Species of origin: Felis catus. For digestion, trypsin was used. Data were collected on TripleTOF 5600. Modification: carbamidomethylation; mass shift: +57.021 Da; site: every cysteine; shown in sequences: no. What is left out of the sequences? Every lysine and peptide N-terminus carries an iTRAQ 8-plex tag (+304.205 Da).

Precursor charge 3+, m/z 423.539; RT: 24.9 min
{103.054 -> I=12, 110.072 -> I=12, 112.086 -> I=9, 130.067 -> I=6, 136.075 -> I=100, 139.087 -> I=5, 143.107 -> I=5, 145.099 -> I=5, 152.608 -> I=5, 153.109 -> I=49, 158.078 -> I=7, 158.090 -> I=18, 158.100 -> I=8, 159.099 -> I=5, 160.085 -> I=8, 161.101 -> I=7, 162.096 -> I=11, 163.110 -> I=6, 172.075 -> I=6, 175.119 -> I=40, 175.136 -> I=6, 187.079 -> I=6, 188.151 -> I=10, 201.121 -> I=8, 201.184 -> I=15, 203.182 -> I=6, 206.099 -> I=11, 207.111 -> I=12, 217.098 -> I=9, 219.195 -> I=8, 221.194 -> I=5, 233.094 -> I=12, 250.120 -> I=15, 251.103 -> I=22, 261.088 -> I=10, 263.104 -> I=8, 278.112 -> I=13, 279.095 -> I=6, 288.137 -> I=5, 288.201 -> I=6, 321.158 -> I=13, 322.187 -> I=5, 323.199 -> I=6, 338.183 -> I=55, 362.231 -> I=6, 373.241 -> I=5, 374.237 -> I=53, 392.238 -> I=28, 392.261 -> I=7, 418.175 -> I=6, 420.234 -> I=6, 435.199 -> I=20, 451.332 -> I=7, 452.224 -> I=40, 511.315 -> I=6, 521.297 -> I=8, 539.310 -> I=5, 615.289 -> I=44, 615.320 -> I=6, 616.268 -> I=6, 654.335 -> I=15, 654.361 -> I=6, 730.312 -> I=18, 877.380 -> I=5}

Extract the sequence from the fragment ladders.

Taking the precursor at m/z 423.539 with its charge of 3+, we get a neutral mass of 1267.595 Da.

y series, read from the C-terminus, beginning at water plus a proton (19.018):
y1 175.119: +156.101 = R
y2 338.183: +163.064 = Y
y3 452.224: +114.041 = N
y4 615.289: +163.065 = Y
y5 730.312: +115.023 = D
y6 877.380: +147.068 = F
Going from the last y ion to the whole peptide (MH+): 391.22 = S with the terminal +304.21

b ions, from the N-terminus, starting at a proton (1.007):
b1 392.238: +391.231 = S with the terminal +304.21
b2 539.310: +147.072 = F
b3 654.335: +115.025 = D

For the matched peptide, SFDYNYR, the calculated mass is 1267.614 Da.

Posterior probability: 99%
Assigned peaks:
- y1, 175.119
- y2, 338.183
- y3, 452.224
- y4, 615.289
- y5, 730.312
- y6, 877.380
- b1, 392.238
- b2, 539.310
- b3, 654.335
- y1-NH3, 158.090
- y2-NH3, 321.158
- y3-NH3, 435.199
- b2-H2O, 521.297
- a2, 511.315
- internal DY-CO, 251.103
- internal FD, 263.104
- internal YN, 278.112
- internal DY, 279.095
- immonium R-NH3, 112.086
- immonium Y, 136.075